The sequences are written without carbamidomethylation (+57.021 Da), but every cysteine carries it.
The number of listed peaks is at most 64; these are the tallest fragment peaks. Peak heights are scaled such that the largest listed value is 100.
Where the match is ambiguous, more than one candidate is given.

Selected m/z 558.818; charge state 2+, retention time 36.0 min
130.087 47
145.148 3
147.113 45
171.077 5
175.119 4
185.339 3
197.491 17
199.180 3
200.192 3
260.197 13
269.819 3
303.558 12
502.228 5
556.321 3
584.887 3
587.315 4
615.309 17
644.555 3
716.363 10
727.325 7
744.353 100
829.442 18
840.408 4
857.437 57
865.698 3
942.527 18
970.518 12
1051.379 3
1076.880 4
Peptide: RQ[Deamidated]ESLELIK [0.95]
Modifications: deamidation on Q2
Monoisotopic mass: 1115.6186 Da
From protein: Complement C3 (C3, A0A9L0RG95)
Location: 1115-1123
Taxon: Equus caballus
Stretches of unproven order: R1-S4
Identified fragments:
130.09 y(1)-NH3
147.11 y(1)
260.20 y(2)
502.23 b(4)
587.32 a(5)
615.31 b(5)
716.36 a(6)
727.33 b(6)-NH3
744.35 b(6)
829.44 a(7)
840.41 b(7)-NH3
857.44 b(7)
942.53 a(8)
970.52 b(8)

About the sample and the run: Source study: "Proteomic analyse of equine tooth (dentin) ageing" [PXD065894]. The biological material was derived from Equus caballus. Sample details: material: dentin. Digestion protease: trypsin. Acquisition was done on Q Exactive HF.